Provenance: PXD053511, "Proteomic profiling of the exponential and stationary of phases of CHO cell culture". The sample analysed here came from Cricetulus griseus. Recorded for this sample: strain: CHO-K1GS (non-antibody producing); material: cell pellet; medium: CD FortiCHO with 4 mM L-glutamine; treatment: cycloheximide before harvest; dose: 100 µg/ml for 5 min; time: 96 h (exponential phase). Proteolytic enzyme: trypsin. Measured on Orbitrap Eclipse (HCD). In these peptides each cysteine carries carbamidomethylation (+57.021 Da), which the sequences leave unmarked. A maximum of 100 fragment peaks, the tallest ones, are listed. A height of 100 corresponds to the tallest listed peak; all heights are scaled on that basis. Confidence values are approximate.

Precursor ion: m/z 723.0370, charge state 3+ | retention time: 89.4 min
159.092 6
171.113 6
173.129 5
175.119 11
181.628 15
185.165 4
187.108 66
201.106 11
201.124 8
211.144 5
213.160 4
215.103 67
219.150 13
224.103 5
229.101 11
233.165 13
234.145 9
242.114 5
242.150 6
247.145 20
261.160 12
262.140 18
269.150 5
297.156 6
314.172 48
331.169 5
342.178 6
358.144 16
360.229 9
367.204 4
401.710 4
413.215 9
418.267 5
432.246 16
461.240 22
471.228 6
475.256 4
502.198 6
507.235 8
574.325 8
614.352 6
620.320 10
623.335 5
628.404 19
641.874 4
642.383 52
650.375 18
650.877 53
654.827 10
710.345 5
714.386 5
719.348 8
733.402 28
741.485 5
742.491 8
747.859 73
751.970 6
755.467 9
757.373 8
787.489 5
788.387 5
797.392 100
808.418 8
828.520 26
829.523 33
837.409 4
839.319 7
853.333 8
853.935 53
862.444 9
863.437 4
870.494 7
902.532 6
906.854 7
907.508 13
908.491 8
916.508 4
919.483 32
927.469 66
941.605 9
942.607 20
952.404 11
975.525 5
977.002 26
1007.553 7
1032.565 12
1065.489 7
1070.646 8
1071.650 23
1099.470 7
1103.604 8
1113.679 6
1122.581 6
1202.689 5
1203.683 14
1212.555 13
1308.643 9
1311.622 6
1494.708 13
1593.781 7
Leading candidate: DVVFIVGEGEDHDIPIGIDK
Est. probability: 0.99
Other candidates: none
Modifications: none; Formula: C97H151N23O33; Monoisotopic mass: 2166.0845 Da; Explained intensity: 54%; Cleavages seen: 14 of 19; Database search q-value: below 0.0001
Fragment annotation:
internal IG 171.113
internal IV-CO 185.165
a2 187.108
internal IP 211.144
internal IV 213.160
b2 215.103
internal VF-CO 219.150
internal FI-CO 233.165
internal VF 247.145
internal FI 261.160
y2 262.140
b3 314.172
internal VFI 360.229
y4 432.246
b4 461.240
b5 574.325
y6 642.383
y12++ 654.827
y13-H2O++ 710.345
y13++ 719.348
y14++ 747.859
y7 755.467
y15-H2O++ 788.387
y15++ 797.392
y16++ 853.935
y8 870.494
y17++ 927.469
y18++ 977.002
y9 1007.553
y10 1122.581
y12 1308.643
y14 1494.708
y15 1593.781
Likely co-fragmented peptide: GSPMEISLPIALSK (2+, m/z 721.90): y2 234.145, b3 242.114, y4 418.267, b5 502.198, y6 628.404, y7 741.485, y8 828.520, y9 941.605, y10 1070.646